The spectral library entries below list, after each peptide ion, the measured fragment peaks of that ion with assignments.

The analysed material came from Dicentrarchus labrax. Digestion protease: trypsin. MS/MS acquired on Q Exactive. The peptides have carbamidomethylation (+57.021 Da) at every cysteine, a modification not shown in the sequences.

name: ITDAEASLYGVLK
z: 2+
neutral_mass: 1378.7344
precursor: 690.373
mz: [101.0713, 102.0552, 104.0532, 110.0715, 120.0809, 129.1022, 130.0863, 136.0756, 142.1226, 147.1126, 152.1067, 157.1337, 159.0762, 159.0915, 169.1330, 171.0762, 173.1284, 175.1188, 183.1127, 185.1648, 187.0711, 187.1075, 187.1440, 189.0868, 197.1286, 201.0870, 201.1234, 215.1388, 217.0819, 219.1159, 251.1496, 254.1498, 260.1967, 272.1238, 288.1184, 294.1808, 312.1551, 316.1137, 330.1655, 359.2640, 399.1510, 416.2862, 417.1608, 466.2285, 487.2086, 569.2577, 579.3494, 622.3176, 692.4324, 751.3622, 779.4653, 838.3931, 848.4260, 849.4160, 850.5015, 892.3757, 951.4744, 979.5435, 1029.4371, 1050.5839, 1100.4768, 1118.4851, 1165.6125, 1266.6593]
intensity: [10, 15, 10, 31, 43, 49, 18, 52, 43, 40, 11, 14, 11, 13, 9, 10, 13, 16, 13, 20, 19, 11, 100, 10, 20, 17, 26, 54, 39, 20, 11, 10, 26, 11, 24, 45, 30, 13, 30, 12, 9, 38, 12, 24, 22, 10, 34, 34, 18, 16, 57, 48, 27, 17, 68, 9, 18, 35, 14, 20, 9, 11, 46, 15]
label: [null, "imm(E)", null, null, null, "y1-H2O", "y1-NH3", "imm(Y)", null, "y1", null, null, "internal AS", null, null, null, "internal SL-CO", null, "internal SL-H2O", null, "internal DA", null, "a2", "internal TD-CO", "b2-H2O", "internal AE", "internal SL", "b2", "internal TD", null, null, null, "y2", "internal AEA", "internal TDA", null, "b3-H2O", "internal DAE", "b3", "y3", null, "y4", "internal TDAE", null, null, null, "y5", null, "y6", null, "y7", null, null, null, "y8", null, null, "y9", null, "y10", null, null, "y11", "y12"]
Confidence: almost certain, 99%

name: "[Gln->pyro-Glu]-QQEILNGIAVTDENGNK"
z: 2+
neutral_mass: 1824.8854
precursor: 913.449
mz: [129.0660, 129.1025, 130.0863, 136.0756, 143.1181, 147.1127, 159.0917, 175.1191, 183.1130, 193.0969, 196.7728, 197.1286, 212.1032, 215.1391, 226.1183, 228.1340, 240.0976, 240.1345, 244.0931, 261.4710, 285.1553, 307.1404, 318.1772, 341.1460, 353.2174, 369.1401, 388.5245, 391.1600, 398.2385, 415.1920, 419.1931, 432.2202, 436.2182, 443.0141, 452.2515, 454.2291, 482.2249, 483.3305, 553.2440, 561.2619, 571.2582, 595.3087, 676.2900, 766.3730, 777.3365, 818.4252, 834.4299, 860.3943, 876.4044, 929.4623, 930.4140, 947.4414, 971.9375, 1060.5240, 1117.5498, 1135.5194, 1159.6161, 1214.5676, 1231.5914, 1245.6277, 1327.6580, 1344.6750, 1379.7118, 1778.7323]
intensity: [5, 17, 6, 8, 4, 11, 7, 4, 4, 6, 4, 9, 6, 7, 4, 7, 44, 5, 7, 4, 8, 6, 5, 8, 4, 100, 4, 4, 4, 4, 4, 9, 7, 4, 4, 32, 52, 5, 9, 14, 5, 11, 16, 48, 40, 7, 4, 8, 23, 4, 4, 64, 4, 8, 20, 4, 10, 8, 26, 6, 5, 15, 7, 4]
label: [null, "y1-H2O", "y1-NH3", null, null, "y1", null, null, null, null, null, null, "a2", null, null, "internal LN", "b2", null, "internal EN", null, "internal LNG", null, "y3", "a3", null, "b3", null, null, "internal ILNG", "y4-NH3", null, "y4", null, null, null, "a4", "b4", null, null, "y5", null, "b5", "y6", "b7", "y7", null, null, null, "y8", null, "y9-NH3", "y9", null, "y10", "y11", null, null, "y12-NH3", "y12", null, "y13-NH3", "y13", null, null]
Confidence: almost certain, 99%

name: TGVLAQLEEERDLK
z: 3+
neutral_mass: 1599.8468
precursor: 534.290
mz: [120.0810, 129.1023, 130.0651, 130.0863, 131.0814, 136.0757, 141.0658, 143.1180, 147.1127, 157.1335, 159.0764, 159.0916, 166.0611, 175.1190, 185.1285, 185.1647, 197.1286, 200.1029, 200.1395, 201.1231, 213.1235, 213.1595, 219.1492, 228.1344, 233.1648, 235.1077, 240.1340, 243.1341, 247.1441, 251.1505, 258.1447, 260.1967, 270.1813, 313.1870, 337.1621, 450.2456, 471.2589, 478.2781, 487.2625, 549.3148, 571.7885, 595.3016, 608.3065, 615.8198, 662.3972, 672.3605, 697.3581, 699.3405, 750.3206, 765.4072, 768.3956, 789.4076, 806.4141, 812.4238, 844.4614, 880.4285, 881.4780, 890.4703, 891.4779, 900.4303, 918.4520, 971.4409, 1031.5367, 1084.5200]
intensity: [100, 72, 11, 30, 17, 36, 11, 12, 44, 34, 45, 13, 11, 34, 30, 27, 10, 24, 13, 10, 11, 17, 12, 14, 26, 37, 11, 10, 21, 20, 37, 54, 12, 16, 14, 20, 17, 10, 15, 17, 11, 33, 10, 22, 10, 12, 10, 14, 11, 21, 11, 16, 24, 12, 19, 14, 15, 10, 19, 11, 33, 18, 27, 18]
label: [null, "y1-H2O", null, "y1-NH3", "a2", null, "b2-H2O", null, "y1", null, "b2", null, null, null, null, null, null, null, null, null, null, null, null, null, null, null, "b3-H2O", null, null, null, "b3", "y2", "internal GVL", "internal LAQ", null, null, null, null, null, null, "y9-NH3^2+", null, null, "y10^2+", null, "y11^2+", null, null, null, null, null, "y6", null, null, null, null, null, null, null, null, "y7", null, "y8", null]
Confidence: almost certain, 99%